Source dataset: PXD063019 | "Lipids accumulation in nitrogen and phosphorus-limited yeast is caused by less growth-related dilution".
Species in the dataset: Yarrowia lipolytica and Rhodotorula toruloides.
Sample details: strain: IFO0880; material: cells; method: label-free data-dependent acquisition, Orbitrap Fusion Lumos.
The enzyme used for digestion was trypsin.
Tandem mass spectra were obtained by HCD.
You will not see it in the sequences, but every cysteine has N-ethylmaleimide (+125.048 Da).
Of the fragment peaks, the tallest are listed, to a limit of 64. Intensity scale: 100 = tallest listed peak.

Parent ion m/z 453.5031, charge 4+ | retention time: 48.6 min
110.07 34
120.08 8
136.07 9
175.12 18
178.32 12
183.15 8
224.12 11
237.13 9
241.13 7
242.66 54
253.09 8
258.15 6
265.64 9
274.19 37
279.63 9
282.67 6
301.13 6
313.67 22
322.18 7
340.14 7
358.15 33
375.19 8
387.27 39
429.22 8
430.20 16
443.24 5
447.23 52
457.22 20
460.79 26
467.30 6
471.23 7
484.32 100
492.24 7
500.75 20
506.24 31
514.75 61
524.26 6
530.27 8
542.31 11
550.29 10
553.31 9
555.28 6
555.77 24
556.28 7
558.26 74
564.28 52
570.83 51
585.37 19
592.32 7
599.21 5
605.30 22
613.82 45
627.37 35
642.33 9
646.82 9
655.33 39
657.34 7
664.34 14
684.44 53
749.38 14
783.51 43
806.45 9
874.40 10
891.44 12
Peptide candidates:
  TRDGQLGYHVVTPLVR (prob. 99%)
Chemical formula: C80H131N25O23
Theoretical neutral mass: 1809.9850 Da
Cleavages seen: 13 of 15
Order not shown by the fragments: T1-R2, D3-G4
Matched peaks: 175.12: y1 | 274.19: y2 | 387.27: y3 | 484.32: y4 | 242.66: y4^2+ | 585.37: y5 | 684.44: y6 | 783.51: y7 | 460.79: y8^2+ | 542.31: y9^2+ | 570.83: y10^2+ | 627.37: y11^2+ | 258.15: b2 | 430.20: b4 | 558.26: b5 | 279.63: b5^2+ | 891.44: b8 | 514.75: b9^2+ | 564.28: b10^2+ | 613.82: b11^2+ | 664.34: b12^2+ | 467.30: y4-NH3 | 241.13: b2-NH3 | 874.40: b8-NH3 | 506.24: b9-NH3^2+ | 555.28: b10-H2O^2+ | 555.77: b10-NH3^2+ | 605.30: b11-NH3^2+ | 655.33: b12-H2O^2+ | 530.27: a5 | 237.13: internal HV | 301.13: internal YH | 358.15: internal GYH | 457.22: internal RDGQ | 471.23: internal LGYH | 110.07: imm H | 136.07: imm Y